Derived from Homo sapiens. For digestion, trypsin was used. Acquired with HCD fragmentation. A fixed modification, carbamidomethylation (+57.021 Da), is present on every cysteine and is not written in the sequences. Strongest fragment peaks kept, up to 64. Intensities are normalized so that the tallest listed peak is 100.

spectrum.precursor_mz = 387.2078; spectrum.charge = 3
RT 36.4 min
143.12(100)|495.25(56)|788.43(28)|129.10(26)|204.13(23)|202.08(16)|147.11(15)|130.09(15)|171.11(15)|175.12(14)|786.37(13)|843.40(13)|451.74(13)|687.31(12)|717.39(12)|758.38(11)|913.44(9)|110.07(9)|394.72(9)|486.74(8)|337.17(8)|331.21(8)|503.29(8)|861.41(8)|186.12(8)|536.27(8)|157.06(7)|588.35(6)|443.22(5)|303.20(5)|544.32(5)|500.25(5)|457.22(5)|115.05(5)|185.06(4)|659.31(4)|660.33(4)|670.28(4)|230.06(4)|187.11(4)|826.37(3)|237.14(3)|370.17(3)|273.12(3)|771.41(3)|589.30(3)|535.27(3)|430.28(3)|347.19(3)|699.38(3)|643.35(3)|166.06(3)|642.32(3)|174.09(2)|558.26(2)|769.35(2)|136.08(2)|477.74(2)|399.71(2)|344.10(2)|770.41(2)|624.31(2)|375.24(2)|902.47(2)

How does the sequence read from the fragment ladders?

For the precursor at m/z 387.2078 in charge state 3+, the neutral mass is 1158.602 Da.

We read the y series from the C-terminus, starting from water plus a proton (19.018):
y1 147.11: +128.09 = K
y2 204.13: +57.02 = G
y3 303.20: +99.07 = V
y5 588.35: +285.15 = possibly E + R, or V + W (order not shown)
y6 717.39: +129.04 = E
y7 788.43: +71.04 = A
y8 902.47: +114.04 = N
Going from the last y ion to the whole peptide (MH+): 257.14 = possibly E + K, or R + T (order not shown)

b fragments, read from the N-terminus, starting with one proton (1.007):
b2 171.11: +170.10 = possibly A + V, or G + L/I (order not shown)
b? 443.22: +272.11 = a gap, not read here

Between the cleavages of b 171.11 and y 902.47, by the precursor mass: 87.04 = S

Together the steps give {170.10}SNAE{285.15}VGK, with each open stretch written as its mass.

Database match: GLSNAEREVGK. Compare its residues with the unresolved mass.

170.10 = GL (calculated 170.106)
285.15 = RE (calculated 285.144)
The peptide's calculated mass is 1158.599 Da.

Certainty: 0.99
Assigned peaks: 129.10 y1-H2O, 130.09 y1-NH3, 143.12 a2, 147.11 y1, 171.11 b2, 174.09 int(SN-CO), 186.12 y2-H2O, 187.11 y2-NH3, 202.08 int(SN), 204.13 y2, 273.12 int(SNA), 303.20 y3, 394.72 y7(2+), 443.22 b5, 451.74 y8(2+), 486.74 y9-NH3(2+), 495.25 y9(2+), 588.35 y5, 699.38 y6-H2O, 717.39 y6, 770.41 y7-H2O, 771.41 y7-NH3, 788.43 y7, 902.47 y8